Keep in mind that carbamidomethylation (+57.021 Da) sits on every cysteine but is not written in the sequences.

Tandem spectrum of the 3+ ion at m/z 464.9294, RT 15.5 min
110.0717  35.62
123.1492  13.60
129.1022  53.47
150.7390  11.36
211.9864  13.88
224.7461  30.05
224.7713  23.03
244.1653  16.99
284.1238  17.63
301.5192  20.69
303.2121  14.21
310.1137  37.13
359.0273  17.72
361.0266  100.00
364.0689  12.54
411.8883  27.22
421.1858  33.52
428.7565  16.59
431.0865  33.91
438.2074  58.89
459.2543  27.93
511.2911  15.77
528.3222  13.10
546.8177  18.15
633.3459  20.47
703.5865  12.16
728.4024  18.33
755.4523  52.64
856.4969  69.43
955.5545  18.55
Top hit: KGDHVTGAVRQPK
Confidence: 0.99
Chemical formula: C59H101N21O18
Precursor error: +2.2 ppm
Intensity explained: 57%
Residues the ladder does not order: K1-D3, G7-V9, R10-Q11, P12-K13
Peak labels: y2 244.1653, y4 528.3222, y7 755.4523, y8 856.4969, y8^2+ 428.7565, y9 955.5545, y10^2+ 546.8177, b4 438.2074, y1-H2O 129.1022, y4-NH3 511.2911, b3-NH3 284.1238, b4-NH3 421.1858, p-NH3^3+ 459.2543, int(GDH) 310.1137, immonium H 110.0717

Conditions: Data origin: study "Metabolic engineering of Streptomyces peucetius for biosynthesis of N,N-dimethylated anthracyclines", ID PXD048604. Organism(s): Streptomyces peucetius subsp. caesius. Proteins were subjected to digestion with trypsin. Acquisition: HCD on Q Exactive HF.